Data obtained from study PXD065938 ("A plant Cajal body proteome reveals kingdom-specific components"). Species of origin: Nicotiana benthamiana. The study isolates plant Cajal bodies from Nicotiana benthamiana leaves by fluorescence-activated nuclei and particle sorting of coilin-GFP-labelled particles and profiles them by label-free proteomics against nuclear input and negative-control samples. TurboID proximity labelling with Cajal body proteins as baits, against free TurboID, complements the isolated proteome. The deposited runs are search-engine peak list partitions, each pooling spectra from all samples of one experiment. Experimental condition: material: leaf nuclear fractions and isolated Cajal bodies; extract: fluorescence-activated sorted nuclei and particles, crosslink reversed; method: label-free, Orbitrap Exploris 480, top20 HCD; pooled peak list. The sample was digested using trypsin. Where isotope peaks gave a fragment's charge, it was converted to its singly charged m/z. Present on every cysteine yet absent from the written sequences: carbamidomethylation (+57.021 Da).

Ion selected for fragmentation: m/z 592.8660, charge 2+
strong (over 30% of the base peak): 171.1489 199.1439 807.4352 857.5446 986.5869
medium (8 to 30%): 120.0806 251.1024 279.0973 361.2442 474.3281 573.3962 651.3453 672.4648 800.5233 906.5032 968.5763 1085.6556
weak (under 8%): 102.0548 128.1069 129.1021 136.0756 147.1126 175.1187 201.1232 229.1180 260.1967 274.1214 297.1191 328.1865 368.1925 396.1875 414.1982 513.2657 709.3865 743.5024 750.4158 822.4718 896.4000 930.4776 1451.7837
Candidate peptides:
1) VVEGGAVVLTLK - very strong
Error: -0.1 ppm | Matched intensity: 70% | Bond coverage: 11 of 11 | Precursor neutral mass: 1183.717 Da | Residues whose order the peaks leave open: none
Peak identities:
y1 147.1126
y2 260.1967
y3 361.2442
y4 474.3281
y5 573.3962
y6 672.4648
y7 743.5024
y8 800.5233
y9 857.5446
y10 986.5869
y11 1085.6556
b2 199.1439
b3 328.1865
b6 513.2657
y1-18 129.1021
y10-18 968.5763
a2 171.1489
internal-VE-28 201.1232
internal-VE 229.1180
imm(E) 102.0548